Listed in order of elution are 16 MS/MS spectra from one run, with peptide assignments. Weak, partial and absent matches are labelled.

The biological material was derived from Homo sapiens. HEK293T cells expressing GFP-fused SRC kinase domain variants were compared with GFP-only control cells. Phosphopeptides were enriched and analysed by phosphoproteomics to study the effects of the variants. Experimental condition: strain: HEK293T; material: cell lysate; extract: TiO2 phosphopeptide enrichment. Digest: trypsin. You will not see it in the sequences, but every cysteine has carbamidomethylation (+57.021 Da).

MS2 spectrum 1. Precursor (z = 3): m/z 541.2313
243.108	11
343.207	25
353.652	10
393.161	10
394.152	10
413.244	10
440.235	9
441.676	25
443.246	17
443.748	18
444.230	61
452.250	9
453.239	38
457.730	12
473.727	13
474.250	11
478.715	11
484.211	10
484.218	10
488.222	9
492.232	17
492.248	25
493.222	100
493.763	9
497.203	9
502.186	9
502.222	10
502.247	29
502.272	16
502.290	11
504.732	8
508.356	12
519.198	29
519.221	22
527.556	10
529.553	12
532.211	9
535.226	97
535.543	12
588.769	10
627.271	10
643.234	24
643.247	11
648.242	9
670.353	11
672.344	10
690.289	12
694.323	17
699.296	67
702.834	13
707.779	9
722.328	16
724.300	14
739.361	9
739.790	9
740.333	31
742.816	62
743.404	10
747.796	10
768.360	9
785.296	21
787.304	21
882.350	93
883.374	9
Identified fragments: y3 519.198, y4 648.242, y5 785.296, y6 882.350, y6(2+) 441.676, y9(2+) 627.271, y11(2+) 699.296, y12(2+) 742.816, b5 497.203, b7 740.333, y11-H2O(2+) 690.289, b7-H2O 722.328, b9-H2O(2+) 478.715, precursor-H2O(3+) 535.226
Leading candidate: HSSGQDKPHETY(ph)R (secure)
Modified residues: phosphorylation on Y12
Explained intensity: 38%
Bonds covered: 8 of 12
Residues the ladder does not order: S3-G4, D6-K7, T11-R13

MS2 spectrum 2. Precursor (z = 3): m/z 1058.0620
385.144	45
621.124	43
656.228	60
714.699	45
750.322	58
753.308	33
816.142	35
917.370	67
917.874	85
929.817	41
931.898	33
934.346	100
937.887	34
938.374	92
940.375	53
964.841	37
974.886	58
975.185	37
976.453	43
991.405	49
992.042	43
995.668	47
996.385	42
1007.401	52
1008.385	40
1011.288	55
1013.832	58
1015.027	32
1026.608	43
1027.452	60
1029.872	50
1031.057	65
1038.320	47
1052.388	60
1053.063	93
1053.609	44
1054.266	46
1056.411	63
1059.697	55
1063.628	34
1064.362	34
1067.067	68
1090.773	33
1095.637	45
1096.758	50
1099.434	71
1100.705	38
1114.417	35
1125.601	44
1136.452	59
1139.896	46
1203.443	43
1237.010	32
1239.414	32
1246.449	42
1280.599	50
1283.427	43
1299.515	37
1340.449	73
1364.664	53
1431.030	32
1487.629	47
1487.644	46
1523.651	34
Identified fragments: no ion series assigned
Leading candidate: unassigned

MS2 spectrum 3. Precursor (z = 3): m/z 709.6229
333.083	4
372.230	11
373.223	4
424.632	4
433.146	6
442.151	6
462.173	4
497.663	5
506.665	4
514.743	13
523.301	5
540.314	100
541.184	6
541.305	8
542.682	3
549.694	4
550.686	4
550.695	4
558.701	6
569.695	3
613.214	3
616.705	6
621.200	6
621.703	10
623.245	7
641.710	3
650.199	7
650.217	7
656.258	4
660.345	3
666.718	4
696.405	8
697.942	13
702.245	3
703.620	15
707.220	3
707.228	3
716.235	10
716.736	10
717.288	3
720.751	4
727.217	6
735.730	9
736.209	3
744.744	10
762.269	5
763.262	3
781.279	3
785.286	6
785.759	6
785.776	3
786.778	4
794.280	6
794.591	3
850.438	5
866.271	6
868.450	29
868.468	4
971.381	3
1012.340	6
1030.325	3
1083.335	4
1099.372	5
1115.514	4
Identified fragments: y3 372.230, y5 540.314, y7 696.405, y9 868.450, y10(2+) 514.743, y11 1115.514, y17(2+) 971.381, b7(2+) 442.151, b8 1012.340, b8(2+) 506.665, b9 1099.372, b12(2+) 716.235, b13(2+) 744.744, b14(2+) 794.280, y9-H2O 850.438, b6-NH3 623.245, b7-NH3 866.271, b7-H2O(2+) 433.146, b8-H2O(2+) 497.663, b9-H2O(2+) 541.184, b10-H2O(2+) 621.200, b10-NH3(2+) 621.703, b11-NH3(2+) 650.199, b12-H2O(2+) 707.228, b13-H2O(2+) 735.730, b14-NH3(2+) 785.759, precursor-H2O(3+) 703.620, internal-CGD 333.083, b12(2+) 13C 716.736
Leading candidate: QGSEHTY(ph)ESCGDGVPAPQK (secure)
Modified residues: phosphorylation on Y7
Explained intensity: 68%
Bonds covered: 9 of 18
Residues the ladder does not order: Q1-G2, S3-Y7, G11-D12, P15-A16, P17-K19

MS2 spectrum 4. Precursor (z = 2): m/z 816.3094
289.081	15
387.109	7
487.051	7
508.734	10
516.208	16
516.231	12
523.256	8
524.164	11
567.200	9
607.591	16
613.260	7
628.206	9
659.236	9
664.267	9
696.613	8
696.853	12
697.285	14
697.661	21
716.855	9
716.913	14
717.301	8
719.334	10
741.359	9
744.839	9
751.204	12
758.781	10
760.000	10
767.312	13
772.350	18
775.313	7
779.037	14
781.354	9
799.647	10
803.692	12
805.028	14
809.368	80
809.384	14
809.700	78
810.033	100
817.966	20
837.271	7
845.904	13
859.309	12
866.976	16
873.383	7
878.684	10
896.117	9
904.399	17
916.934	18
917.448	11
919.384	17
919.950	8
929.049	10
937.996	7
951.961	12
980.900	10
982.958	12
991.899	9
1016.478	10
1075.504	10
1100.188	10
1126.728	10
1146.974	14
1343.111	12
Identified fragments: y7 873.383, y11(2+) 758.781, b4 516.208, y5-H2O 659.236, precursor-H3PO4(2+) 767.312
Leading candidate: DREDY(ph)VPY(ph)TGEK (favoured); else DREDY(ph)VPYT(ph)GEK (outside chance)
Localization is not certain.

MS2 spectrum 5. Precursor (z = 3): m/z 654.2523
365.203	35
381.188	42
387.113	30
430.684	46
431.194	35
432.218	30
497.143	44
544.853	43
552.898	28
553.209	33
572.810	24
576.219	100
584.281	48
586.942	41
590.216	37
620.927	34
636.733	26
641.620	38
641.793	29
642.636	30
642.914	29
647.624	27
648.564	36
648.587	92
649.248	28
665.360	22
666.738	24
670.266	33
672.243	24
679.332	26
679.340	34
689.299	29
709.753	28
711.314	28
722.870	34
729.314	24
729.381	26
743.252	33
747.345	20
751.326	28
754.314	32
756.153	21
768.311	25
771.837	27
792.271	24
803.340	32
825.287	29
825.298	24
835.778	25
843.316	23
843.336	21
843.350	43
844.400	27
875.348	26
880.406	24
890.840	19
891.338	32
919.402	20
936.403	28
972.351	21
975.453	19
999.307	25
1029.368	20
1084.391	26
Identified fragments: y4 576.219, y5 689.299, y6 803.340, y7(2+) 430.684, y11(2+) 709.753, b6 729.314, b7 972.351, b10(2+) 636.733, b13(2+) 843.316, y7-NH3 843.336, y10-H2O(2+) 672.243, y14-NH3(2+) 890.840, b6-H2O 711.314, precursor-NH3(3+) 648.587, y14-NH3(2+) 13C 891.338
Leading candidate: YLEHGEY(ph)EGNLY(ph)GTR (probable)
Modified residues: phosphorylation on Y7 and phosphorylation on Y12
Explained intensity: 27%
Bonds covered: 8 of 14
Residues the ladder does not order: Y1-H4, G5-E6, Y12-G13, T14-R15

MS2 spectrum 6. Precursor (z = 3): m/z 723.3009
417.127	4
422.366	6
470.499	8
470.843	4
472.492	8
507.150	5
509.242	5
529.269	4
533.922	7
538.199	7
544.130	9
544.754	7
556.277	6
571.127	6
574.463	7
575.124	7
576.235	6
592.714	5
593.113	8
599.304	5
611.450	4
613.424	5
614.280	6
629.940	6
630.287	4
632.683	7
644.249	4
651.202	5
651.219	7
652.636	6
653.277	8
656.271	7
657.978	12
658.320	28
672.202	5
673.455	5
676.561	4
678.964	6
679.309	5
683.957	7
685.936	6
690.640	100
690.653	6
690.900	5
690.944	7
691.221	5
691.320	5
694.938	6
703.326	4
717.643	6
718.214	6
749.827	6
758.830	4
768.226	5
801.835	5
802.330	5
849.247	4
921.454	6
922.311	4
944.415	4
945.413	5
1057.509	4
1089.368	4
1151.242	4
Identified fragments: y4 529.269, y13(2+) 801.835, y16(2+) 944.415, y16(3+) 629.940, precursor-H3PO4(3+) 690.640, y13(2+) 13C 802.330
Leading candidate: LS(ph)PSTSGPHSHDY(ph)LPQER (outside chance); else LS(ph)PSTSGPHS(ph)HDYLPQER (outside chance); else LS(ph)PSTS(ph)GPHSHDYLPQER (outside chance)
Localization is not certain.

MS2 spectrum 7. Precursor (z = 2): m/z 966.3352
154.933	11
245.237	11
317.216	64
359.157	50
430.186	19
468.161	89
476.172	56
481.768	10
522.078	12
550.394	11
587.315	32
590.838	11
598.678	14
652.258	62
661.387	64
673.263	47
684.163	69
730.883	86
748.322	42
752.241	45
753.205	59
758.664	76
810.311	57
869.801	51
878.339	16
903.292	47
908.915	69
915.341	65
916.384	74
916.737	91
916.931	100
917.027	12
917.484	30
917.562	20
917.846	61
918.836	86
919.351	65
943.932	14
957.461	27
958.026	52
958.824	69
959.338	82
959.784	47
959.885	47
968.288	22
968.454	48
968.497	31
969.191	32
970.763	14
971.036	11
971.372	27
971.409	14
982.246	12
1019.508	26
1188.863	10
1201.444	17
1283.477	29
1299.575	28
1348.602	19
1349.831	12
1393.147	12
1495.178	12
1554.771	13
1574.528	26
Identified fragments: y6 878.339, y8 1201.444, b3 359.157
Leading candidate: KDDY(ph)EYCMSEY(ph)LR (favoured); else KDDY(ph)EY(ph)CMSEYLR (outside chance)
Localization is not certain.

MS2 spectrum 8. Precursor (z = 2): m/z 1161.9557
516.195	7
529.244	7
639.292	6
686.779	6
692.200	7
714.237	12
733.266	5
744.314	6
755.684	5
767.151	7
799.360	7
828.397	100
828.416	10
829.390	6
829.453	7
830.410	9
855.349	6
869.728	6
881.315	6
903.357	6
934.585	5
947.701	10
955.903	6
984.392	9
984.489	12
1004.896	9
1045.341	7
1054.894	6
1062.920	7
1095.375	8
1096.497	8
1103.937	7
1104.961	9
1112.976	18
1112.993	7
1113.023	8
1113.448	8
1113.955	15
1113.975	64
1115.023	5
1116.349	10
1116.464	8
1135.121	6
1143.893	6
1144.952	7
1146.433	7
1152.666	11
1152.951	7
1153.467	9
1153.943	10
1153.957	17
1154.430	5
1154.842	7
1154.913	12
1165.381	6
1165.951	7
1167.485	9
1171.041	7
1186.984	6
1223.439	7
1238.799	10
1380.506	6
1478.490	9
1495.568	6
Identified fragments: y7 828.397, y9 984.489, y18(2+) 1004.896, b7 744.314, y18-H3PO4(2+) 955.903, b9-NH3 855.349, b14-NH3 1478.490, precursor-H3PO4(2+) 1112.976, precursor-H2O(2+) 1152.951
Leading candidate: AENNSEVGAS(ph)GY(ph)GVPGPTWDR (probable)
Modified residues: phosphorylation on S10 and phosphorylation on Y12
Explained intensity: 26%
Bonds covered: 4 of 20
Residues the ladder does not order: A1-N3, N4-V7, G8-Y12, G13-V14, P15-R21

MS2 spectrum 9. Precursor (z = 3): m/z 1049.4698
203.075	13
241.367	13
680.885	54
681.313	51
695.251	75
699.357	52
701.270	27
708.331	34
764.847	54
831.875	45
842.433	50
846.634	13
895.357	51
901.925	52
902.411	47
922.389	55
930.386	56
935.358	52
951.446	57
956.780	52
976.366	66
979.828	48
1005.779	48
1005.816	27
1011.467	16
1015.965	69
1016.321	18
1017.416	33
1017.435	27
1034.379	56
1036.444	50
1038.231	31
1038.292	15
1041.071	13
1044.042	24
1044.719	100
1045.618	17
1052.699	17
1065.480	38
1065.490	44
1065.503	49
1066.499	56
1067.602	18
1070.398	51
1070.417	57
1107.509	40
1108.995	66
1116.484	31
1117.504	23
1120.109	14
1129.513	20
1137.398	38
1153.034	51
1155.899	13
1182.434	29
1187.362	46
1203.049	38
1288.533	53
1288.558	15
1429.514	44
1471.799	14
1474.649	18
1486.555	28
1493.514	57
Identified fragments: y8 930.386, y9 1017.416, y10 1116.484, b7 842.433, b10 1129.513, b18(2+) 951.446, b19(2+) 1015.965, b20(2+) 1065.490, b21(2+) 1108.995, b23(2+) 1203.049
Leading candidate: ERTDVIQGDDVADATSEVEVSSTSETT(ph)PK (uncertain); else ERTDVIQGDDVADATSEVEVSSTS(ph)ETTPK (outside chance); else ERTDVIQGDDVADATSEVEVSSTSET(ph)TPK (outside chance); else ERTDVIQGDDVADATSEVEVSS(ph)TSETTPK (outside chance)
Localization is not certain.

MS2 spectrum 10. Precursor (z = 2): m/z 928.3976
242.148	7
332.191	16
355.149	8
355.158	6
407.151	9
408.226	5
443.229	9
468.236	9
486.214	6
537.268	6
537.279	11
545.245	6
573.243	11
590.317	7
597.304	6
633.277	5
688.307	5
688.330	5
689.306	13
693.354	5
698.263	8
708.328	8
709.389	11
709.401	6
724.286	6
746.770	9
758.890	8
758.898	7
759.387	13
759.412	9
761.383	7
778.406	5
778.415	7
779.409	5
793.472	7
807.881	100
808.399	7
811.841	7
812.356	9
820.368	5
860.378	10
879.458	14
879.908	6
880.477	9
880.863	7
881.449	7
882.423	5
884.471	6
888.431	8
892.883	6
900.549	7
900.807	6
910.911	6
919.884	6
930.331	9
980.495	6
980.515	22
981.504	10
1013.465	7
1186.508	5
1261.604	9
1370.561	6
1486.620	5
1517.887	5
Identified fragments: y3 332.191, y5 688.307, y9 1186.508, y11 1370.561, y14(2+) 892.883, b4 486.214, b5 573.243, a5 545.245, precursor-NH3(2+) 919.884
Leading candidate: AYHNSPAY(ph)LAY(ph)INAK (probable)
Modified residues: phosphorylation on Y8 and phosphorylation on Y11
Explained intensity: 11%
Bonds covered: 6 of 14
Residues the ladder does not order: Y2-N4, A7-A10, Y11-I12, N13-K15

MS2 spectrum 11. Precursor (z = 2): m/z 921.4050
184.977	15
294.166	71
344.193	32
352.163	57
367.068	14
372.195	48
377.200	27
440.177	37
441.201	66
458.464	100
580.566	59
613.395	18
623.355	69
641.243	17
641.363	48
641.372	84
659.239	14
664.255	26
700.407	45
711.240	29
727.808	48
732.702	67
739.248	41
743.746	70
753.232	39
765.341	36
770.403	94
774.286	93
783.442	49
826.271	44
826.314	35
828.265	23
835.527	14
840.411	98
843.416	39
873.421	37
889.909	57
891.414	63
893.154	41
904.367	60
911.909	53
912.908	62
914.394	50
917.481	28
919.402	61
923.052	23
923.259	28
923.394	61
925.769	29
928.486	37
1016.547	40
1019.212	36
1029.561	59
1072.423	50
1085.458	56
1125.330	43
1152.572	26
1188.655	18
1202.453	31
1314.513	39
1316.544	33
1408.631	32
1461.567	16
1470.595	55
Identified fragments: y5 739.248, y6 826.271, y8 1072.423, y10 1314.513, y12 1470.595, b3 372.195, b6 641.363, b7 770.403, b8 917.481, b9 1016.547, b6-H2O 623.355, a3 344.193, precursor-NH3(2+) 912.908
Leading candidate: KNEGVIEFVSY(ph)SDM(ox)K (secure)
Modified residues: phosphorylation on Y11 and oxidation on M14
Explained intensity: 22%
Bonds covered: 7 of 14
Residues the ladder does not order: K1-E3, G4-V5, Y11-K15

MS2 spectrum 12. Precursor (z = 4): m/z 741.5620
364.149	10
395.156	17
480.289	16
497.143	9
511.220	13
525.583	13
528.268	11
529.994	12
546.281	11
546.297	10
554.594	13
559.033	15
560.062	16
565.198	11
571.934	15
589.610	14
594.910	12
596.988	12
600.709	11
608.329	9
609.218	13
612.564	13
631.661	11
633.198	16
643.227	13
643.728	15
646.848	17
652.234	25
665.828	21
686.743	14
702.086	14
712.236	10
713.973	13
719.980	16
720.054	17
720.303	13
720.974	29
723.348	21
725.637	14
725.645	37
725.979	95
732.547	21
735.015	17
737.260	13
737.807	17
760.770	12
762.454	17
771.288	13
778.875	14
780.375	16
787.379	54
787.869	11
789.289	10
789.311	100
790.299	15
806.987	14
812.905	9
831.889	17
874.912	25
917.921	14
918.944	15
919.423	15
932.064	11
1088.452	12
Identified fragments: y9(2+) 608.329, y10(2+) 665.828, y11(2+) 723.348, y12(2+) 787.379, y15(2+) 917.921, y17(3+) 725.645, b5 546.281, b6 789.311, b6(2+) 395.156, b8(2+) 565.198, b10(2+) 652.234, y12-NH3(2+) 778.875, b5-H2O 528.268, b6-H2O 771.288, b10-H2O(2+) 643.227, b11-H2O(2+) 686.743, b10-H2O(2+) 13C 643.728, y17(3+) 13C 725.979
Leading candidate: ASHHIY(ph)PY(ph)SSSQDDEEWLRPVMR (favoured)

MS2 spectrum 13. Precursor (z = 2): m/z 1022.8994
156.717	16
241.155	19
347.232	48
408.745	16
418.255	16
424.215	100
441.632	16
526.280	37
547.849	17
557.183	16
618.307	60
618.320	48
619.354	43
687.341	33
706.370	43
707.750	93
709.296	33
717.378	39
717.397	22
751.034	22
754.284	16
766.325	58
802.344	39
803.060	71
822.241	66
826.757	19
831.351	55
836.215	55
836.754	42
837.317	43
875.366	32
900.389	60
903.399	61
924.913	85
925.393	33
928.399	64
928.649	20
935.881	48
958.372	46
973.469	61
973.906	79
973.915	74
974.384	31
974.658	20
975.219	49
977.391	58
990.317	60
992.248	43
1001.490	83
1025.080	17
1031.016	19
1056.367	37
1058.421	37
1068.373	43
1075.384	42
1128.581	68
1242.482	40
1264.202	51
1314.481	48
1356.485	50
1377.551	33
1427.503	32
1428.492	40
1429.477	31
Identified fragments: y3 347.232, y9 1058.421, y12 1427.503, b5 618.307, y11-H3PO4 1242.482, b6-H2O 687.341, precursor-H3PO4(2+) 973.906
Leading candidate: LDFIESDS(ph)PCSS(ph)EALSK (outside chance); else LDFIESDS(ph)PCSSEALS(ph)K (outside chance); else LDFIESDS(ph)PCS(ph)SEALSK (outside chance); else LDFIES(ph)DSPCSS(ph)EALSK (outside chance)
Localization is not certain.

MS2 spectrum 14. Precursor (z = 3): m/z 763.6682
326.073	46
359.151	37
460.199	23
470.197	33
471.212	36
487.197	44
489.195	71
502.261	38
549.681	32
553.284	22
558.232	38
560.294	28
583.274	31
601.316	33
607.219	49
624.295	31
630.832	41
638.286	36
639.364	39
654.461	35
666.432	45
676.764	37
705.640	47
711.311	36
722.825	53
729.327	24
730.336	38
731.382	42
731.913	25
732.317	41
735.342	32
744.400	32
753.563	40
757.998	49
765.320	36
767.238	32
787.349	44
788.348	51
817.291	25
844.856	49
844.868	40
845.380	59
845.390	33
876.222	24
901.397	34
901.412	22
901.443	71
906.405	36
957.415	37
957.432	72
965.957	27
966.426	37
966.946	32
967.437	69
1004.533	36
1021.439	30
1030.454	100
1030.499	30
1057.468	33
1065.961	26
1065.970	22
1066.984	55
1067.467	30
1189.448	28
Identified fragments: y12(2+) 722.825, y13(2+) 787.349, y14(2+) 844.868, y15(2+) 901.412, y17(2+) 1030.454, y18(2+) 1065.970, b4 359.151, y16-NH3(2+) 957.415, y17-H2O(2+) 1021.439, y18-NH3(2+) 1057.468, b5-H2O 470.197, b6-H2O 583.274, precursor-NH3(3+) 757.998
Leading candidate: SAAEELDEEIPVSSHY(ph)FASK (probable)
Modified residues: phosphorylation on Y16
Explained intensity: 21%
Bonds covered: 7 of 19
Residues the ladder does not order: S1-A2, E9-K20

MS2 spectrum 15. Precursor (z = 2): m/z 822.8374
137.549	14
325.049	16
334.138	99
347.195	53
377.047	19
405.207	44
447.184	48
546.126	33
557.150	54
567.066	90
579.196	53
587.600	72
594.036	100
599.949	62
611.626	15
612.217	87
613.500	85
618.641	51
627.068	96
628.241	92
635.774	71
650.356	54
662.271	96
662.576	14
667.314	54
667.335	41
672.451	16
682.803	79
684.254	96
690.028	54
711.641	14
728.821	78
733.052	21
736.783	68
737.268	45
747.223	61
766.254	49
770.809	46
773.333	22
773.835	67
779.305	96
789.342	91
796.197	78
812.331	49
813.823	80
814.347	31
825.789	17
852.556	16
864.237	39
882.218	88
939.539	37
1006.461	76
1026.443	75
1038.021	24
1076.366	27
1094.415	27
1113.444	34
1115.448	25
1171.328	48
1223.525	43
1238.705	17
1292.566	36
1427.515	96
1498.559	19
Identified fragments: y3 347.195, y6 650.356, y8 1006.461, b7 882.218, b12 1427.515, b13 1498.559, y11-NH3 1292.566, b7-H2O 864.237, b9-H2O 1076.366, precursor-H3PO4(2+) 773.835, precursor-H2O(2+) 813.823
Leading candidate: S(ph)PASDTY(ph)IVFGEAK (uncertain); else S(ph)PAS(ph)DTYIVFGEAK (outside chance); else SPAS(ph)DTY(ph)IVFGEAK (outside chance)
Localization is not certain.

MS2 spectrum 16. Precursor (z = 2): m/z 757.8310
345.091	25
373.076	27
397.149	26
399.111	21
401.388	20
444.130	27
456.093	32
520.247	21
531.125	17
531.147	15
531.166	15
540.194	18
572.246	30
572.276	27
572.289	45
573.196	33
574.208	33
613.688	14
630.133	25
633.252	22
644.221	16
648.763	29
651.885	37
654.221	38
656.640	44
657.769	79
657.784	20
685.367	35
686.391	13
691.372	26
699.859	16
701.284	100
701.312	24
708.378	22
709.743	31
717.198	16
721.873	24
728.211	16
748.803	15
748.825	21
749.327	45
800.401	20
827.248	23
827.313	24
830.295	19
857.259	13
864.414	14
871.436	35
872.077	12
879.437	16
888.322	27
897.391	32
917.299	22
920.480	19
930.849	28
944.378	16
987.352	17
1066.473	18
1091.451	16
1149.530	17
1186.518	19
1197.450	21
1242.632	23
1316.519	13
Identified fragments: y4 572.276, y5 685.367, y6 800.401, y7 871.436, y10(2+) 657.769, y11(2+) 701.284, b4 573.196, b5 644.221, b7 830.295, y10-H2O(2+) 648.763, precursor-H2O(2+) 748.825, precursor-NH3(2+) 749.327, internal-SEY(ph)A 531.147
Leading candidate: ISEY(ph)AADIFYSR (secure)
Modified residues: phosphorylation on Y4
Explained intensity: 29%
Bonds covered: 7 of 11
Residues the ladder does not order: E3-Y4, F9-R12